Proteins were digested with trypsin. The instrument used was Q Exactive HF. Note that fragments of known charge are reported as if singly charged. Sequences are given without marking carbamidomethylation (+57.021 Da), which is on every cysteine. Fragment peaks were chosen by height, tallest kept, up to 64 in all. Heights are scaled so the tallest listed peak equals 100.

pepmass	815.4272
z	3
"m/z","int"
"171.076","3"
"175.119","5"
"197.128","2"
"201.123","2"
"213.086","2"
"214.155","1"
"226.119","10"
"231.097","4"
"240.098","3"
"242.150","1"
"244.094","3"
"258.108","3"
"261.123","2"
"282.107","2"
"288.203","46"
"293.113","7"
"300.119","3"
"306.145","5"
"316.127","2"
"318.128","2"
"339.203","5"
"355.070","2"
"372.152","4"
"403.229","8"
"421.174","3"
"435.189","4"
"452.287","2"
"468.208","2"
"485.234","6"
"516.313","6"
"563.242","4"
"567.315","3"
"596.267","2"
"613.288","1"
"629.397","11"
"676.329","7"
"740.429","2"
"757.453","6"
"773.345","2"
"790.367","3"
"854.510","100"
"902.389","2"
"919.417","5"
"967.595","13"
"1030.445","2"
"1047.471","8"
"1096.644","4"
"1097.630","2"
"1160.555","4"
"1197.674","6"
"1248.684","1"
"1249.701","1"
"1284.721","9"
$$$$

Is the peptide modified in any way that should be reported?
Nope.

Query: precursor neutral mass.
The calculation (m/z − 1.00728) × 3 returns 2443.260 Da.

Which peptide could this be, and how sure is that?
AAYEQLNEQLSTELPQLIDLR
Reliability: 99%
Other contenders: none found

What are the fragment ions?
175.12: y1; 288.20: y2; 403.23: y3; 516.31: y4; 629.40: y5; 757.45: y6; 854.51: y7; 967.60: y8; 1096.64: y9; 1197.67: y10; 1284.72: y11; 306.15: b3; 435.19: b4; 563.24: b5; 676.33: b6; 790.37: b7; 919.42: b8; 1047.47: b9; 1160.56: b10; 740.43: y6-NH3; 773.35: b7-NH3; 902.39: b8-NH3; 1030.45: b9-NH3; 201.12: internal LS; 213.09: internal TE-H2O; 214.16: internal QL-CO; 226.12: internal PQ; 231.10: internal TE; 240.10: internal EQ-H2O; 242.15: internal QL; 244.09: internal NE; 258.11: internal EQ; 293.11: internal YE; 300.12: internal STE-H2O; 318.13: internal STE; 339.20: internal LPQ; 372.15: internal NEQ; 421.17: internal YEQ; 452.29: internal LPQL; 485.23: internal EQLN; 567.32: internal PQLID

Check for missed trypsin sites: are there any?
Zero missed sites.

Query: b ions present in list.
b3, b4, b5, b6, b7, b8, b9 and b10.

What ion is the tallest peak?
That peak, m/z 854.510, is y7: the last 7 residues (PQLIDLR), charge 1+.

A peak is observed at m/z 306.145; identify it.
That peak, m/z 306.145, is b3: the first 3 residues (AAY), charge 1+.